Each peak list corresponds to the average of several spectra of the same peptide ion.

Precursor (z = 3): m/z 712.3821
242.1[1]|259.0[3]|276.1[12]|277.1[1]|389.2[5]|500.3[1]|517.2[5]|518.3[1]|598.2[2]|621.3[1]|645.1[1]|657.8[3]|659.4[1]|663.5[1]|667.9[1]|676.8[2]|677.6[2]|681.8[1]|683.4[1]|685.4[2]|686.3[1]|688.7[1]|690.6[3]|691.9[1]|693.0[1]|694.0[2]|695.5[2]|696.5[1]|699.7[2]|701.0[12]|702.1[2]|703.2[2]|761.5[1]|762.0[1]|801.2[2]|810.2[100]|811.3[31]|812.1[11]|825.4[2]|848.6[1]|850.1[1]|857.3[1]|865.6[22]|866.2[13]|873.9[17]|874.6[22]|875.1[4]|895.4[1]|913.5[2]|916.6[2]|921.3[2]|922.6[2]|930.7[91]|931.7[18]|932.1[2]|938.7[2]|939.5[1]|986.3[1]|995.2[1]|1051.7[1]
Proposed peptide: FQIQPPEMIIEGNQLHIK
Chance of being right: 0.90
Modifications: none; Explained intensity: 53%; Backbone bonds with an ion: 3 of 17; Protein match: Platelet endothelial cell adhesion molecule (Pecam1, Q3SWT0); Residues: 227-244
Interpreted peaks: 810.2 -> y14^2; 873.9 -> y15^2; 930.7 -> y16^2; 276.1 -> b2; 389.2 -> b3; 517.2 -> b4; 518.3 -> b4 13C

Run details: In terms of species, the sample is from Rattus norvegicus. The method of fragmentation was CID. Expect fragment mass errors of up to 0.5 m/z.